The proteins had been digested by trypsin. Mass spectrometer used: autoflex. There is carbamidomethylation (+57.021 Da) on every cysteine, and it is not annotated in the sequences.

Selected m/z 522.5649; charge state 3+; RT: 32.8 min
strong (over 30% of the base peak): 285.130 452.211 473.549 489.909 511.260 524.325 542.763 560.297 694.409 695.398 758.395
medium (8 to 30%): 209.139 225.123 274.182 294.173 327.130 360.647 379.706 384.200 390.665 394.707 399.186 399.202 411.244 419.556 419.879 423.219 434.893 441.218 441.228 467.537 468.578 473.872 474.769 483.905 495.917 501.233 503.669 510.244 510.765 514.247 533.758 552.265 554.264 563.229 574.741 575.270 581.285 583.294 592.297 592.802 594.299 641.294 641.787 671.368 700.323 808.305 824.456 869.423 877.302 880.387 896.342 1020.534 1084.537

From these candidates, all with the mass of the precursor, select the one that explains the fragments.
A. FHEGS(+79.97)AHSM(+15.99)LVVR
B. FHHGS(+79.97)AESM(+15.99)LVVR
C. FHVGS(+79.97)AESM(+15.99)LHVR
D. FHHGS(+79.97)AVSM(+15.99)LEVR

Best fit: C
Matched b and y ions by option: 3 for A, 3 for B, 11 for C and 3 for D.

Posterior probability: 99%
Peaks accounted for: {"y_2": 274.182, "b_2": 285.130, "y_6++": 379.706, "b_3": 384.200, "b_8-H3PO4++": 399.186, "y_3": 411.244, "b_4-H2O": 423.219, "b_4": 441.228, "prec-H3PO4+++": 489.909, "prec-CH4SO+++": 501.233, "b_5-H3PO4": 510.244, "y_9-H3PO4++": 514.247, "y_4": 524.325, "y_10-H3PO4++": 542.763, "b_6-H3PO4": 581.285, "y_11-H3PO4++": 592.297, "y_11++": 641.294, "y_5": 671.368, "y_6": 758.395, "b_7": 808.305, "y_7-H2O": 869.423, "y_10-H3PO4": 1084.537}